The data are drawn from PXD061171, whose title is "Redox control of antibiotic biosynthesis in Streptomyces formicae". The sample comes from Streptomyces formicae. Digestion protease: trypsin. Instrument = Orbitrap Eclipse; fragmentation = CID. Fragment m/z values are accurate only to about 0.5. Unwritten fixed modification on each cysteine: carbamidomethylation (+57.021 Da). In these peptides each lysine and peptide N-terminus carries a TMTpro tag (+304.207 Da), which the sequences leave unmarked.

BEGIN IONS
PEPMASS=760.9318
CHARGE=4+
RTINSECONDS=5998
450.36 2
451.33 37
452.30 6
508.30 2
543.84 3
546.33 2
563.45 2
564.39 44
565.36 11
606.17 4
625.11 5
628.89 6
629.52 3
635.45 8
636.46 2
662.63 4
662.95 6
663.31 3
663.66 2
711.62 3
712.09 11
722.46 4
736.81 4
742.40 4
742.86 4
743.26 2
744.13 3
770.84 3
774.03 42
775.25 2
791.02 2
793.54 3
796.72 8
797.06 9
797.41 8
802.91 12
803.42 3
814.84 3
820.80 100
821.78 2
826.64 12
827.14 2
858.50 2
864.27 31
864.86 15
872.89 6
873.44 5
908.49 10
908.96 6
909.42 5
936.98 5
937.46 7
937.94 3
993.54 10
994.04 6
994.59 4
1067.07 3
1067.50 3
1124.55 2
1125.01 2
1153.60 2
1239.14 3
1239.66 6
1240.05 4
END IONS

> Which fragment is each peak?
451.33 y1 +K, 564.39 y2 +L, 635.45 y3 +A, 722.46 y4 +S, 793.54 y5 +A, 908.49 y6 +D, 864.86 y15++, 508.30 b6++, 543.84 b7++ +A, 628.89 b9++ +GL, 936.98 b17++, 993.54 b18++ +L, 1067.07 b19++ +F, 1239.14 b23++, 452.30 y1 13C, 565.36 y2 13C, 636.46 y3 13C

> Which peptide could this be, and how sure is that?
TQRPEVAGLGGLGGFAGLFDASALK (99%)

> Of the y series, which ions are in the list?
y1, y2, y3, y4, y5, y6 and y15.

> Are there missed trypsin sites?
Count: 0.

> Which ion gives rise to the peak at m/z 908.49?
That's y6 at m/z 908.49, in other words the last 6 residues (DASALK), charge 1+.

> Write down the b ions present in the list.
b6, b7, b9, b17, b18, b19 and b23.